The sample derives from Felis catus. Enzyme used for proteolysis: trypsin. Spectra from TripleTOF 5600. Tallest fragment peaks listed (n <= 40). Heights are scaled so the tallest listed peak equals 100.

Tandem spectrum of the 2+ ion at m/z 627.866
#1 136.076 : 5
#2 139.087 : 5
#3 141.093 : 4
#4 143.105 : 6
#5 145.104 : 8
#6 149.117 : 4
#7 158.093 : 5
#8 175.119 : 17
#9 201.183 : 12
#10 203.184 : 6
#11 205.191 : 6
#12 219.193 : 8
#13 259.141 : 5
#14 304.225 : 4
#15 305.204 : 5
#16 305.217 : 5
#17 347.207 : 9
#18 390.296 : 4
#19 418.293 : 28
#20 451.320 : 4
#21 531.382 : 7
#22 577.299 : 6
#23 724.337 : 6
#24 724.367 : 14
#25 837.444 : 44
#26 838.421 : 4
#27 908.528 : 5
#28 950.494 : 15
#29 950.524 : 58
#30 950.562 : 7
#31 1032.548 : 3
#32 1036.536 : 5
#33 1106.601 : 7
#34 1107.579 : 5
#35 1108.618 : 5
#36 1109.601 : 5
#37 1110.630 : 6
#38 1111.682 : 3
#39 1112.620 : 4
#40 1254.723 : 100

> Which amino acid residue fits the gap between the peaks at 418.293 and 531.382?
Delta = 113.089; match: leucine or isoleucine (L/I) (residue mass 113.084).

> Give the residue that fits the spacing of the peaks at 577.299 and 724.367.
The step is 147.068; phenylalanine (F) has residue mass 147.068 and matches it.

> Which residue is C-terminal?
The residue is arginine (R).

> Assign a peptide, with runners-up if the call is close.
#1 (itraq8)-ILFTEATR	firm

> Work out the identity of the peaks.
* 158.093 = y1-NH3
* 175.119 = y1
* 259.141 = y2-NH3
* 347.207 = y3
* 390.296 = a1
* 418.293 = b1
* 531.382 = b2
* 577.299 = y5
* 724.367 = y6
* 837.444 = y7
* 908.528 = b5

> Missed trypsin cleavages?
No.